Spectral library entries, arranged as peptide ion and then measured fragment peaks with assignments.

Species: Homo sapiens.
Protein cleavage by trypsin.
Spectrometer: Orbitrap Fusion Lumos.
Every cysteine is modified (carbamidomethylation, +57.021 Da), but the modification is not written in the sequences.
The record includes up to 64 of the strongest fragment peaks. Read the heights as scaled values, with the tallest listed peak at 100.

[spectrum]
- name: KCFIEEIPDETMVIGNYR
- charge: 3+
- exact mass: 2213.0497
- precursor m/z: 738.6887
Product m/z	INTENSITY [%]	label
156.076	17
175.118	12	y1
185.091	10	PD-CO internal
185.164	4
203.121	7
213.086	31	PD internal
233.095	4	TM internal
233.164	25	FI-CO internal
235.118	6
241.080	5	EE-H2O internal
253.128	24
258.108	5
259.091	5	EE internal
261.158	8	FI internal
314.135	5
321.154	6	y2-NH3
338.180	7	y2
342.129	32	PDE internal
372.178	6	IEE internal
413.158	8
415.180	4
421.191	5	CFI internal
425.166	23
443.177	14	PDET internal
452.226	10	y3
492.221	7	y4-NH3
498.220	5
509.246	86	y4
519.244	4	FIEE internal
549.286	9	b4
556.205	5
583.262	7
599.276	6	y10++
605.298	4	y5-NH3
622.330	100	y5
632.322	6
639.305	5
647.813	5	y11++
673.293	9
678.326	10	b5
721.398	89	y6
730.335	12
731.333	14
789.366	5	b6-H2O
790.353	4
807.369	37	b6
852.437	40	y7
892.457	8	a7
902.437	7	b7-H2O
920.453	80	b7
949.987	6
953.485	24	y8
958.458	9
1082.527	13	y9
1087.506	5
1088.493	5
1100.483	4
1132.535	6	b9
1197.550	20	y10
1261.575	7	b10
1276.607	6	y11-H2O
1294.608	23	y11
1344.602	11	b11-H2O
1362.627	12	b11
Assignment confidence: near certain

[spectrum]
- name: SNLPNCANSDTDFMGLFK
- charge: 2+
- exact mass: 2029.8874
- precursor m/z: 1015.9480
Product m/z	INTENSITY [%]	label
157.096	16
157.132	8
175.119	12
202.082	100	b2
205.100	40
212.102	43
233.095	70
239.115	14
240.098	24
242.149	30
257.125	27
294.180	25	y2
315.167	14	b3
317.219	44
342.152	10
346.179	24
370.209	14
372.134	25	PNC internal
416.285	31
464.288	18	y4
529.371	16
586.269	14
595.323	18	y5
602.305	11
606.318	14
673.425	46
742.394	23	y6
772.493	19
833.975	15
858.873	46	y15++
859.373	54	y15++ iso1
886.535	36
887.536	42
888.525	16
915.406	13	y16++
958.471	27	y8
985.602	39
986.606	40
1073.494	29	y9
1099.685	20
1160.526	31	y10
1242.745	14
1243.721	23
1274.571	60	y11
1299.761	54
1300.758	100
1345.607	49	y12
1410.782	15
1411.787	28
1427.833	19
1428.822	39
1505.634	35	y13
1538.823	20
1539.844	21
1556.869	27
1573.772	14
1619.673	20	y14
1716.728	33	y15
Assignment confidence: near certain

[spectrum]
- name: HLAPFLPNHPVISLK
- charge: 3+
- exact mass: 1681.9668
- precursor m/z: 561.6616
Product m/z	INTENSITY [%]	label
141.102	6
144.080	11
147.112	24	y1
178.133	6
197.128	6	PV internal
212.103	12	PN internal
217.134	11	PF-CO internal
221.128	19
223.155	73	a2
244.165	7
245.128	28	PF internal
251.150	100	b2
260.197	9	y2
304.177	39	b3-H2O
316.166	19	APF internal
321.167	7
322.187	38	b3
347.229	17	y3
349.162	9	PNH internal
358.213	17	PFL internal
379.233	8
397.248	12	y7++
401.256	11
429.249	9	LAPF internal
459.221	6
460.313	12	y4
466.239	8
494.290	6
500.277	8
502.798	22	y9++
514.274	6	b9++
533.284	7
537.278	33
555.988	10	precursor-NH3+++
559.344	11	y10++
559.837	6
566.309	34	b5
569.327	16
651.397	9	a6
656.433	77	y6
658.362	6	PNHPVI internal
668.397	8
669.386	6
679.391	36	b6
681.399	19	y12++
703.390	6	b13-H2O++
703.889	6	b13-NH3++
706.370	6	PFLPNH internal
712.398	6	b13++
716.918	13	y13++
781.483	6
793.489	15	y7
794.470	10
858.478	6
868.510	19
876.419	31
890.489	24	b8
907.529	10	y8
911.432	6
987.565	12	y9-NH3
1004.587	85	y9
1023.491	8
1102.589	6
1117.674	9	y10
Assignment confidence: near certain